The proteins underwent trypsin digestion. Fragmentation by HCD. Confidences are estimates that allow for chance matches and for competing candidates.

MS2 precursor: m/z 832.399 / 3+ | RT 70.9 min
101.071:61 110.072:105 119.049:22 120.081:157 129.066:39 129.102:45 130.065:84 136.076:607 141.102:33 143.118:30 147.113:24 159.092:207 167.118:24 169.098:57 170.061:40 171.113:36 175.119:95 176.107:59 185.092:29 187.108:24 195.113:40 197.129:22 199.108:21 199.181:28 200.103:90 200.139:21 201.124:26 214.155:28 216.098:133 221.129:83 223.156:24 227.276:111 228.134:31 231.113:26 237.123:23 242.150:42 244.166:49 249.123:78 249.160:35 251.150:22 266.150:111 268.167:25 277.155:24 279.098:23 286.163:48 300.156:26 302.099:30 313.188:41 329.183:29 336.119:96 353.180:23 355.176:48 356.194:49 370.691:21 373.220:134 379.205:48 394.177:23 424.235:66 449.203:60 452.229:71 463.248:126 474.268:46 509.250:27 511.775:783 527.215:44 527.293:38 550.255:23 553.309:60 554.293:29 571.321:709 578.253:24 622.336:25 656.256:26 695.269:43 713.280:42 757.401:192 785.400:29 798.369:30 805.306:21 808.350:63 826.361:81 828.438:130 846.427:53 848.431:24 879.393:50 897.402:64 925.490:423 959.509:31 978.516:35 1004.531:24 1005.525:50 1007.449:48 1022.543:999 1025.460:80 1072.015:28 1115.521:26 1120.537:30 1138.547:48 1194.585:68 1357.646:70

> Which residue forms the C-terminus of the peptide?
R (arginine).

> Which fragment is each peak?
101.071 immonium Q, 120.081 immonium F, 136.076 immonium Y, 141.102 internal-PA-CO, 143.118 internal-GL-CO, 159.092 immonium W, 167.118 internal-PP-CO, 169.098 internal-PA, 171.113 internal-GL, 175.119 y1, 195.113 internal-PP, 199.108 internal-PT, 200.103 internal-AQ, 214.155 internal-QL-CO, 221.129 a2, 231.113 b2-H2O, 242.150 internal-QL, 249.123 b2, 266.150 internal-PPA, 277.155 y5-H2O²⁺, 279.098 internal-YD, 286.163 y5²⁺, 300.156 internal-EGL, 302.099 internal-DEG, 313.188 internal-LAQ, 336.119 internal-YGD, 355.176 internal-PAW, 356.194 y3-NH3, 370.691 y6-NH3²⁺, 373.220 y3, 379.205 y6²⁺, 394.177 b3-H2O, 449.203 internal-LYGD, 452.229 internal-PPAW, 463.248 y8²⁺, 474.268 y4, 511.775 y9²⁺, 527.215 b4, 553.309 y5-H2O, 554.293 y5-NH3, 571.321 y5, 656.256 b5, 695.269 b6-H2O, 713.280 b6, 757.401 y6, 798.369 a7, 808.350 b7-H2O, 826.361 b7, 828.438 y7, 879.393 b8-H2O, 897.402 b8, 925.490 y8, 1004.531 y9-H2O, 1005.525 y9-NH3, 1007.449 b9-H2O, 1022.543 y9, 1025.460 b9, 1115.521 y20-NH3²⁺, 1120.537 b10-H2O, 1138.547 b10, 1194.585 y11, 1357.646 y12

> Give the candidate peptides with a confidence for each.
FTYDEGLAQLYGDPPAWPTPTR
Est. probability: 99%
Could also be: none